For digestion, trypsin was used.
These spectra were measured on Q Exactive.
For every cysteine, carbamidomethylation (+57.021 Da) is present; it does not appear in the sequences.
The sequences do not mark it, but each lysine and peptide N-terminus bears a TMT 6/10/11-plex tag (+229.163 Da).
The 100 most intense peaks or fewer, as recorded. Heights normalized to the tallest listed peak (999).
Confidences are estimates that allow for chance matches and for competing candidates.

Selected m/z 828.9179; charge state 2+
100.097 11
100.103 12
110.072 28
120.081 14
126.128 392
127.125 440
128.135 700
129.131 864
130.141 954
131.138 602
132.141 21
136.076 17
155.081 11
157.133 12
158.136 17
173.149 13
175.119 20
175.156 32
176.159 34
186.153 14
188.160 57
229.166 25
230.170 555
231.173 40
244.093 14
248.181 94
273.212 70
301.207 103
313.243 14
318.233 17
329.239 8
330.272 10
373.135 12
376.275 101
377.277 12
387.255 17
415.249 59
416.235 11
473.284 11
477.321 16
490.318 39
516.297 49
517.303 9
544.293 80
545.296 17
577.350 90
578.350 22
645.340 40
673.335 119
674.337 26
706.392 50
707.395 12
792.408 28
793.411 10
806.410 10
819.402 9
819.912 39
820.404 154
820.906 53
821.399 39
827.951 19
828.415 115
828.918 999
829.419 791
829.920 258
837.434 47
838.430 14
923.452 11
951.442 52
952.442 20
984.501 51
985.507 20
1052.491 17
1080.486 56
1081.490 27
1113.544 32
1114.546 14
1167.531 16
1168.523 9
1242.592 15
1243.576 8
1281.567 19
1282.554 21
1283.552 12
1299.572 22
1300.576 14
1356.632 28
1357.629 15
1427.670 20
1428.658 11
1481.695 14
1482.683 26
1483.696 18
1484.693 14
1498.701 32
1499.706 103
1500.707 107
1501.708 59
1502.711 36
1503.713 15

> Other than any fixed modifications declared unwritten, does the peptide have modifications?
Nope.

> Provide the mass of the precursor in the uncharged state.
First m/z − 1.00728, then × 2: 1655.821 Da.

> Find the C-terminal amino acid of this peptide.
Lysine, written K.

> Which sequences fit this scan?
ANEEFMESNK, probability 99%

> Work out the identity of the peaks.
imm(F): 120.081
reporter ion: 126.128
reporter ion: 127.125
reporter ion: 128.135
reporter ion: 129.131
reporter ion: 130.141
reporter ion: 131.138
reporter ion M+1: 132.141
intact tag: 230.170
intact tag M+1: 231.173
NE internal: 244.093
a1+: 273.212
b1+: 301.207
NEE internal: 373.135
y1+: 376.275
y1+ M+1: 377.277
a2+: 387.255
b2+: 415.249
y2+: 490.318
a3+: 516.297
a3+ M+1: 517.303
b3+: 544.293
b3+ M+1: 545.296
y3+: 577.350
y3+ M+1: 578.350
a4+: 645.340
b4+: 673.335
b4+ M+1: 674.337
y4+: 706.392
y4+ M+1: 707.395
a5+: 792.408
a5+ M+1: 793.411
p-H2O++: 819.912
b5+: 820.404
p++: 828.918
p++ M+1: 829.419
p++ M+2: 829.920
y5+: 837.434
y5+ M+1: 838.430
a6+: 923.452
b6+: 951.442
b6+ M+1: 952.442
y6+: 984.501
y6+ M+1: 985.507
a7+: 1052.491
b7+: 1080.486
b7+ M+1: 1081.490
y7+: 1113.544
y7+ M+1: 1114.546
y8+: 1242.592
b9+: 1281.567
y9+: 1356.632
y9+ M+1: 1357.629

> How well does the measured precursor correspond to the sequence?
The computed m/z is 828.9188; the error is therefore -1.1 ppm.

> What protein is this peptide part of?
ferroxidase (CP, A0AAA9T0U0), residues 938 to 947.

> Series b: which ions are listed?
b1, b2, b3, b4, b5, b6, b7 and b9.